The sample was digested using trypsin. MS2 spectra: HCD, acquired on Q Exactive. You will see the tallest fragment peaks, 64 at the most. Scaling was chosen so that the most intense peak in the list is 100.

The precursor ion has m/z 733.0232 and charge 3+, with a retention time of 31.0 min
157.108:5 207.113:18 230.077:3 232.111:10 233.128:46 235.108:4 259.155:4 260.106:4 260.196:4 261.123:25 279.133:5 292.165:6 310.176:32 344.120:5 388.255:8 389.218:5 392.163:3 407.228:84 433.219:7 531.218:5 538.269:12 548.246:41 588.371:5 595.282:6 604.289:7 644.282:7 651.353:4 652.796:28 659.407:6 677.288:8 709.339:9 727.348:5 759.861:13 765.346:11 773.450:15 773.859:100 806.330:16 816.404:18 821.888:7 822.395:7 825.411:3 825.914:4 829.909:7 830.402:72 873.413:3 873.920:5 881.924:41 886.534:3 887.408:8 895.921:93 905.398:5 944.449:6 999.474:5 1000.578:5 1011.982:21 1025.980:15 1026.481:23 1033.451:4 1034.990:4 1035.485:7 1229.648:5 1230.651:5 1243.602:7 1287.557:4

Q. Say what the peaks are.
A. {"y2": 310.176, "y3": 407.228, "y4": 538.269, "y5": 651.353, "y13^2": 825.411, "b3": 433.219, "b4": 548.246, "b5": 677.288, "b6": 806.330, "b7": 905.398, "b8": 1033.451, "b9^2": 595.282, "b10^2": 652.796, "b11^2": 709.339, "b12^2": 773.859, "b13^2": 830.402, "b14^2": 895.921, "b15^2": 944.449, "b16^2": 1025.980, "y2-18": 292.165, "y3-18": 389.218, "y4-17^2": 261.123, "y13-18^2": 816.404, "y14-18^2": 873.920, "y16-18^2": 1011.982, "b4-17": 531.218, "b10-17": 1287.557, "b10-17^2": 644.282, "b12-17^2": 765.346, "b13-17^2": 821.888, "b14-17^2": 887.408, "parent-17^3": 727.348, "internal MPY": 392.163, "b13-17^2+i": 822.395, "y13^2+i": 825.914, "b16^2+i": 1026.481}

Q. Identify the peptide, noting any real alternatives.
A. RFEDEEVQRDIEIMPYK, very high